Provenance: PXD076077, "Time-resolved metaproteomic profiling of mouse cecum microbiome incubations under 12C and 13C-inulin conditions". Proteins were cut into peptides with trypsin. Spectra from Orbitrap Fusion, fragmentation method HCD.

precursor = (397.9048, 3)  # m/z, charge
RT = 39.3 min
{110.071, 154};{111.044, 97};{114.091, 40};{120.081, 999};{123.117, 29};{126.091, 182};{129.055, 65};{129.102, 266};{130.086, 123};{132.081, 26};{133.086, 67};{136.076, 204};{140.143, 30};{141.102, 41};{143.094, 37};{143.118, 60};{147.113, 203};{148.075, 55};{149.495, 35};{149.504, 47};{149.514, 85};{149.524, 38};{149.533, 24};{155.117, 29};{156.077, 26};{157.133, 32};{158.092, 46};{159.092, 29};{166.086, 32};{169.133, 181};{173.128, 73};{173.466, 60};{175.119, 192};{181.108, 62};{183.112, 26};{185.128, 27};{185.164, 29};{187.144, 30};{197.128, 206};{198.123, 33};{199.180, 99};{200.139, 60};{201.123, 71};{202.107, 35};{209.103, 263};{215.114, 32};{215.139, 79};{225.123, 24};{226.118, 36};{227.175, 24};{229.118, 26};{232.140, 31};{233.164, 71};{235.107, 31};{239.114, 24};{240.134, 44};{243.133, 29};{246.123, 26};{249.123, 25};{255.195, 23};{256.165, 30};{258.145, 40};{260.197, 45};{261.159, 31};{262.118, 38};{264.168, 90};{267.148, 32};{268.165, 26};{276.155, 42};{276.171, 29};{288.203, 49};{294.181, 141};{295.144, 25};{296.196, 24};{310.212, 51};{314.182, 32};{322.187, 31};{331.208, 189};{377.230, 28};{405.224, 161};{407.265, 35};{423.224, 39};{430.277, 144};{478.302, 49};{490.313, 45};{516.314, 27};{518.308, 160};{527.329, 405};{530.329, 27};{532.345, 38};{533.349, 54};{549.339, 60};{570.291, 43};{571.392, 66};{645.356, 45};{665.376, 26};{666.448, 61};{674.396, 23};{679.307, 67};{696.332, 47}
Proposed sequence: HAPVLFPVVGR, high
PTMs: none | Elemental formula: C57H90N16O12 | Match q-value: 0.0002 | Residues whose order the peaks leave open: H1-A2, P3-V4
Interpreted peaks: 110.071 = Imm-H, 120.081 = Imm-F, 158.092 = y1-NH3, 175.119 = y1, 181.108 = a2, 209.103 = b2, 215.114 = y2-NH3, 232.140 = y2, 256.165 = int VVG, 264.168 = y5^2, 268.165 = int APV, 296.196 = int PVV, 310.212 = int PVL, 314.182 = y3-NH3, 331.208 = y3, 377.230 = a4, 405.224 = b4, 430.277 = y4, 490.313 = a5, 518.308 = b5, 527.329 = y5, 665.376 = b6, 674.396 = y6